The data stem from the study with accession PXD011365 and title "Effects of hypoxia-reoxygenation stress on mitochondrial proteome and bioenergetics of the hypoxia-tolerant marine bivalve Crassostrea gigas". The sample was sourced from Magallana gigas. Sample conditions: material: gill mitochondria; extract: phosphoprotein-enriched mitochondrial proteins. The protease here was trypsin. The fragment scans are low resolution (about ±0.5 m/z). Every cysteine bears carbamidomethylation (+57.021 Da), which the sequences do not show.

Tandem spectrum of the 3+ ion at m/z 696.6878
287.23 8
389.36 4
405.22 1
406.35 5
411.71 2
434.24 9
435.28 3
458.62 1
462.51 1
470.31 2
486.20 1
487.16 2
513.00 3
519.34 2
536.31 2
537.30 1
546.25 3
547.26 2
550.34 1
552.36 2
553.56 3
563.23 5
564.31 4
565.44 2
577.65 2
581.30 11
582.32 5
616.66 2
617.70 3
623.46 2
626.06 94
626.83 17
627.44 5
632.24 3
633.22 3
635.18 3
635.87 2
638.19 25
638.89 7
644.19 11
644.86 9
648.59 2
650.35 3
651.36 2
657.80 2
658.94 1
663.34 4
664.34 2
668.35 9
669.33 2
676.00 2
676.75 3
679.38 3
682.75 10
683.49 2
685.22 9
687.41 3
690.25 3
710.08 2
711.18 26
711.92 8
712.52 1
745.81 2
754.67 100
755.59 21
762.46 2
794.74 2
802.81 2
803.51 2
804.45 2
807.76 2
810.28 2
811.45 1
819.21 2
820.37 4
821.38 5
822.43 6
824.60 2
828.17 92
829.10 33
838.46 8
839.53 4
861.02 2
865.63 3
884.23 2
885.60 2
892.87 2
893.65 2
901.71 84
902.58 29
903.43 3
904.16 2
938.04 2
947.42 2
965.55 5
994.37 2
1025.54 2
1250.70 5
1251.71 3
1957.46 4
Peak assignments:
- 822.43: y(7)
- 513.00: y(9) 2+ +TT
- 1250.70: y(11) +PE
- 626.06: y(11) 2+
- 711.18: y(13) 2+ +GI
- 754.67: y(14) 2+ +S
- 828.17: y(15) 2+ +F
- 901.71: y(16) 2+ +F
- 965.55: y(17) 2+ +Q
- 644.19: y(17) 3+
- 287.23: b(3) +TGQ
- 434.24: b(4) +F
- 581.30: b(5) +F
- 668.35: b(6) +S
- 838.46: b(8) +GI
- 804.45: y(7)-H2O
- 638.19: y(17)-H2O 3+
- 563.23: b(5)-H2O
- 650.35: b(6)-H2O
- 820.37: b(8)-H2O
- 821.38: b(8)-NH3
- 682.75: y(12) 2+ or b(13) 2+
- 435.28: b(4) M+1
- 582.32: b(5) M+1
- 669.33: b(6) M+1
- 839.53: b(8) M+1
- 1251.71: y(11) M+1
Hits:
  TGQFFSGIPETTPIHSVNR, very strong, 99%
PTMs: none
Formula: C93H142N26O29
Precursor error: -1.0 ppm
Explained intensity: 66%
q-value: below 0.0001
Observed mass: 2087.042 Da